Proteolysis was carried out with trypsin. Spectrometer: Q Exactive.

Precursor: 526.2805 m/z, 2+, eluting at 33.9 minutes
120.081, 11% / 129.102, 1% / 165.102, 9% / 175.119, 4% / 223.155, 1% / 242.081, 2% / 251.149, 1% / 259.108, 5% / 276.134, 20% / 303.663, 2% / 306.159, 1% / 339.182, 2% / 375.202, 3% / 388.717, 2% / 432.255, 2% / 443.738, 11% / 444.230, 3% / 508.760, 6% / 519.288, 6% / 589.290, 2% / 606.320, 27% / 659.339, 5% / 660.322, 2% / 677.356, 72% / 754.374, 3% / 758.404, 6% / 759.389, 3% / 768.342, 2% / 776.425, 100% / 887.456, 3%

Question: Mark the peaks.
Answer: immonium F at 120.081, y1 at 175.119, b2-NH3 at 259.108, b2 at 276.134, y5(2+) at 303.663, y6(2+) at 339.182, b3 at 375.202, y7(2+) at 388.717, y3 at 432.255, y8-H2O(2+) at 443.738, y8-NH3(2+) at 444.230, y4 at 519.288, y5-NH3 at 589.290, y5 at 606.320, y6 at 677.356, y7 at 776.425, y8-NH3 at 887.456

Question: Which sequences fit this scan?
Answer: FQVASSKER
Certainty: 99%

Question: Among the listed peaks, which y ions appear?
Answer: y1, y3, y4, y5, y6 and y7.

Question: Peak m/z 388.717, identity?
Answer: m/z 388.717 represents y7(2+), namely the last 7 residues (VASSKER), charge 2+.